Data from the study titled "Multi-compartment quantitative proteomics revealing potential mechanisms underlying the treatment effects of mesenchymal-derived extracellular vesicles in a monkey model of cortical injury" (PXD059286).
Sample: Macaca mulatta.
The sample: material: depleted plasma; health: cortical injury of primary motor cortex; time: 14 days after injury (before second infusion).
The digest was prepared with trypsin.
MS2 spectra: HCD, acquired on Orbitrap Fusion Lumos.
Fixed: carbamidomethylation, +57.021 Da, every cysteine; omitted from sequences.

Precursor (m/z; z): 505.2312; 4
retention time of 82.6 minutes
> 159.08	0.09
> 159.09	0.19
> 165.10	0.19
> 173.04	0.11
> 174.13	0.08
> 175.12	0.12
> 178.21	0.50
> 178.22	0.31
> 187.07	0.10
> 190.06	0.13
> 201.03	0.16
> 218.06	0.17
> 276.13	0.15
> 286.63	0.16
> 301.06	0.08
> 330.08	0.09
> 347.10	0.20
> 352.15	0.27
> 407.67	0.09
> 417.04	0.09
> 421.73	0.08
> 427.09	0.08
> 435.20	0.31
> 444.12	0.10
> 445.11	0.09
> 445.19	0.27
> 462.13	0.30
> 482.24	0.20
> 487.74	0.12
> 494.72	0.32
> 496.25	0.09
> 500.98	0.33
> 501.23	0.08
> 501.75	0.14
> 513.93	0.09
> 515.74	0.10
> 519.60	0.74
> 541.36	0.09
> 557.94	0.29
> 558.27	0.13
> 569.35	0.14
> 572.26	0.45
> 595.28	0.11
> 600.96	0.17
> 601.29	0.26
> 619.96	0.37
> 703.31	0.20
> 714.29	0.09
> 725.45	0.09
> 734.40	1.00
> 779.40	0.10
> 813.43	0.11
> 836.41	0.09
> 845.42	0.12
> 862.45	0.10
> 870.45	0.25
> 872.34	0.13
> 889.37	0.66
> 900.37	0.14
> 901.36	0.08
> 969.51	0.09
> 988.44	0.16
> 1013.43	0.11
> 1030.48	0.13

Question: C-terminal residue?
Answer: K, that is, lysine.

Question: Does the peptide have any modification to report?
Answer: Modifications to report: none.

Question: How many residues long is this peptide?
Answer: Residue count: 16.

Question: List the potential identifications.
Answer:
#1 CGEDLRWLVGEMHCQK (confidence 99%)

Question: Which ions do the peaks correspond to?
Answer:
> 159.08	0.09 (int GE-CO)
> 159.09	0.19 (imm W)
> 165.10	0.19 (?)
> 173.04	0.11 (?)
> 174.13	0.08 (?)
> 175.12	0.12 (?)
> 178.21	0.50 (?)
> 178.22	0.31 (?)
> 187.07	0.10 (int GE)
> 190.06	0.13 (a2)
> 201.03	0.16 (?)
> 218.06	0.17 (b2)
> 276.13	0.15 (?)
> 286.63	0.16 (y4²⁺)
> 301.06	0.08 (?)
> 330.08	0.09 (?)
> 347.10	0.20 (b3)
> 352.15	0.27 (y5²⁺)
> 407.67	0.09 (y6-H2O²⁺)
> 417.04	0.09 (?)
> 421.73	0.08 (?)
> 427.09	0.08 (?)
> 435.20	0.31 (y3)
> 444.12	0.10 (b4-H2O)
> 445.11	0.09 (?)
> 445.19	0.27 (y7²⁺)
> 462.13	0.30 (b4)
> 482.24	0.20 (?)
> 487.74	0.12 (?)
> 494.72	0.32 (y8²⁺)
> 496.25	0.09 (?)
> 500.98	0.33 (prec-NH3⁴⁺)
> 501.23	0.08 (?)
> 501.75	0.14 (?)
> 513.93	0.09 (?)
> 515.74	0.10 (b8²⁺)
> 519.60	0.74 (y12³⁺)
> 541.36	0.09 (?)
> 557.94	0.29 (y13³⁺)
> 558.27	0.13 (?)
> 569.35	0.14 (?)
> 572.26	0.45 (y4)
> 595.28	0.11 (?)
> 600.96	0.17 (y14³⁺)
> 601.29	0.26 (y14³⁺ iso1)
> 619.96	0.37 (y15³⁺)
> 703.31	0.20 (y5)
> 714.29	0.09 (b6-NH3)
> 725.45	0.09 (?)
> 734.40	1.00 (?)
> 779.40	0.10 (?)
> 813.43	0.11 (?)
> 836.41	0.09 (y13²⁺)
> 845.42	0.12 (?)
> 862.45	0.10 (?)
> 870.45	0.25 (?)
> 872.34	0.13 (y7-NH3)
> 889.37	0.66 (y7)
> 900.37	0.14 (b7-NH3)
> 901.36	0.08 (?)
> 969.51	0.09 (?)
> 988.44	0.16 (y8)
> 1013.43	0.11 (?)
> 1030.48	0.13 (b8)

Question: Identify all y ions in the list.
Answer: y3, y4, y5, y7, y8, y12, y13, y14 and y15.